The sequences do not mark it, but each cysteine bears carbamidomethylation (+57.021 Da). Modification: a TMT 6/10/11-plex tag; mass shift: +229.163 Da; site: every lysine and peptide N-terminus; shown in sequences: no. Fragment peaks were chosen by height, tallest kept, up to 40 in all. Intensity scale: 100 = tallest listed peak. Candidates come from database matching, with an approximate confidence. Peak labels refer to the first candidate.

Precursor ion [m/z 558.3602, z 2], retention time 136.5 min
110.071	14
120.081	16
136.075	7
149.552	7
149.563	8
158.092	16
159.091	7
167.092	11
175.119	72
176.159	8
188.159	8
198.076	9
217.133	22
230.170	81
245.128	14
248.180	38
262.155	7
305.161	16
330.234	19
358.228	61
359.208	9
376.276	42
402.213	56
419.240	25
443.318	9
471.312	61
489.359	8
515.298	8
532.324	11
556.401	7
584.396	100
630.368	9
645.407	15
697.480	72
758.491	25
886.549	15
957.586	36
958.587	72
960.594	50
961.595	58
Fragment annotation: imm. F 120.081; y1-17 158.092; y1 175.119; internal PF-28 217.133; cleaved tag 230.170; internal PF 245.128; y2-17 305.161; a1 330.234; b1 358.228; y3-17 402.213; y3 419.240; a2 443.318; b2 471.312; y4-17 515.298; y4 532.324; a3 556.401; b3 584.396; y5 645.407; b4 697.480; y6 758.491
Peptide call: QILLPFR (0.99)
Modified residues: only the fixed ones
Molecular formula: C51[13C]4H91N12[15N]O11
Calculated mass: 1114.7066 Da
Error: -0.6 ppm

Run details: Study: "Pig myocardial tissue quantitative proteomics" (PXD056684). The sample derives from Sus scrofa domesticus. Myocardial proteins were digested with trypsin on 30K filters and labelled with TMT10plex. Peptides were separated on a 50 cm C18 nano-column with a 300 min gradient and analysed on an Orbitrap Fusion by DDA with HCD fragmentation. Experimental condition: strain: Large White; material: myocardial tissue. Enzymatic digestion was performed using trypsin. Instrument used: Orbitrap Fusion. Fragmentation used: HCD.